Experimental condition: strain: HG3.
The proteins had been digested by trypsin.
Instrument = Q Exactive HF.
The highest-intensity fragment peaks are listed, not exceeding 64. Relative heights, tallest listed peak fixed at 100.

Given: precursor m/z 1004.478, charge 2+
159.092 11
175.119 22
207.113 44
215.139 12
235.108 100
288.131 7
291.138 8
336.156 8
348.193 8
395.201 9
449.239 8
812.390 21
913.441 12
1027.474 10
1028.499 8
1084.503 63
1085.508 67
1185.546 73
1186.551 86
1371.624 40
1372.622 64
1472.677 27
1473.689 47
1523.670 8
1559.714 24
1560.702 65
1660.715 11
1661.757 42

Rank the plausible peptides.
YALTSTWTGNTGTGTTGYR [99%]

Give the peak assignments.
immonium W 159.092 | y1 175.119 | a2 207.113 | int(LT) 215.139 | b2 235.108 | b3 348.193 | y3 395.201 | b4 449.239 | y8 812.390 | y9 913.441 | y10 1027.474 | y11 1084.503 | y11 iso1 1085.508 | y12 1185.546 | y12 iso1 1186.551 | y13 1371.624 | y13 iso1 1372.622 | y14 1472.677 | y14 iso1 1473.689 | y15 1559.714

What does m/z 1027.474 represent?
Identity of m/z 1027.474: y10 - the last 10 residues (NTGTGTTGYR), charge 1+.

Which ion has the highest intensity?
Ion b2 is the peak at m/z 235.108: the first 2 residues (YA), charge 1+.

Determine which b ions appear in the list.
b2, b3 and b4.